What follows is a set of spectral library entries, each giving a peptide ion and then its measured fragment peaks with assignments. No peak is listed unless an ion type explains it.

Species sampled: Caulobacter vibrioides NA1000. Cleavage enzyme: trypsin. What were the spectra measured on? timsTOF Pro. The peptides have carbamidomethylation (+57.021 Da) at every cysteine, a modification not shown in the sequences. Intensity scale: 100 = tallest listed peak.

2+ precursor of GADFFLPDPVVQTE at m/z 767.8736
197.126	8	int. PV
249.108	8	y2
296.193	10	int. PVV
359.154	22	y3-H2O
363.164	14	a4
377.164	9	y3
391.155	17	b4
409.210	21	int. PDPV
410.169	7	int. DFF
424.254	11	int. PVVQ
508.273	40	int. PDPVV
510.233	24	a5
520.222	5	b5-H2O
538.228	39	b5
623.318	37	a6
633.297	7	b6-H2O
636.333	34	int. PDPVVQ
651.313	90	b6
654.350	5	y6-H2O
672.355	50	y6
748.366	11	b7
787.377	11	y7
866.426	49	y8-H2O
884.433	100	y8
979.499	9	y9-H2O
997.520	31	y9
1059.516	18	b10
1158.577	10	b11
1286.638	14	b12
Assignment confidence: confident, 99%

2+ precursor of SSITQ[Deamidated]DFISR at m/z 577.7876
260.160	1	a3
262.152	4	y2
270.145	5	b3-H2O
288.155	1	b3
371.193	4	b4-H2O
375.233	4	y3
389.202	6	b4
434.213	4	y7²⁺
490.754	3	y8²⁺
493.188	2	int. TQ[Deamidated]DF
500.235	2	b5-H2O
518.246	1	b5
522.301	14	y4
525.266	2	y9-H2O²⁺
615.259	2	b6-H2O
633.267	2	b6
637.329	33	y5
748.356	4	y6-H2O
762.331	2	b7-H2O
766.368	52	y6
849.407	5	y7-H2O
867.418	100	y7
962.490	7	y8-H2O
980.505	7	y8
1154.561	4	parent
Assignment confidence: confident, 99%

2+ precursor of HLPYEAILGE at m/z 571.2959
251.145	17	b2
318.163	9	y3
431.246	15	y4
640.300	12	b5
687.366	6	int. PYEAIL
711.340	93	b6
796.431	8	a7
824.430	100	b7
909.508	5	a8
937.506	10	b8
Assignment confidence: confident, 98%